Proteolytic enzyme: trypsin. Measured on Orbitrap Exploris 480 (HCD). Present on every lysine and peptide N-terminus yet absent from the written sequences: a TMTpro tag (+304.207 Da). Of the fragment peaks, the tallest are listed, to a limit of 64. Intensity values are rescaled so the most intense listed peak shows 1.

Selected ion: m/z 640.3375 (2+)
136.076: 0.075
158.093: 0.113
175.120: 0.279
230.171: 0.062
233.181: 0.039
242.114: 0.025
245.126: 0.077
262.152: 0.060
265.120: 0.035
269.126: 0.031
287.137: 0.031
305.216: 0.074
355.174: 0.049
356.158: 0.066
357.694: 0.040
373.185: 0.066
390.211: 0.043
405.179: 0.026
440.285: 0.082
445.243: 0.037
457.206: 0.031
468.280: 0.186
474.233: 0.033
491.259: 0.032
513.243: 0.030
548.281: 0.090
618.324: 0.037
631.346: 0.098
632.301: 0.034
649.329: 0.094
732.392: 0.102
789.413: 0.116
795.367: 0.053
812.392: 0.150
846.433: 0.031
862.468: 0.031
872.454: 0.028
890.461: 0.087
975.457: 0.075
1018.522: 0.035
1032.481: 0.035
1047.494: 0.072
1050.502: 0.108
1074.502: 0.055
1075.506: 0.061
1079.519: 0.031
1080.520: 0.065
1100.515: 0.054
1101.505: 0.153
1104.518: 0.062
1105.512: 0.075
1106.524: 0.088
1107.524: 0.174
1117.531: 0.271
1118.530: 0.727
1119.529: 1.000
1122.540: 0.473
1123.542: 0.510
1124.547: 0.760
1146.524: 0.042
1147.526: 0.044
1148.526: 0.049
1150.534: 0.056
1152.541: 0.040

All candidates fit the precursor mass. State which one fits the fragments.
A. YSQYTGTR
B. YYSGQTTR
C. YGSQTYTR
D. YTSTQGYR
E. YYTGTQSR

It is E, YYTGTQSR.

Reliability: near certain
Annotation:
- 136.076: immonium Y
- 158.093: y1-NH3
- 175.120: y1
- 245.126: y2-NH3
- 262.152: y2
- 269.126: internal GTQ-H2O
- 287.137: internal GTQ
- 305.216: cleaved tag
- 373.185: y3-NH3
- 390.211: y3
- 440.285: a1
- 468.280: b1
- 474.233: y4-NH3
- 491.259: y4
- 548.281: y5
- 631.346: b2
- 632.301: y6-NH3
- 649.329: y6
- 732.392: b3
- 789.413: b4
- 795.367: y7-NH3
- 812.392: y7
- 862.468: a5
- 872.454: b5-H2O
- 890.461: b5
- 1018.522: b6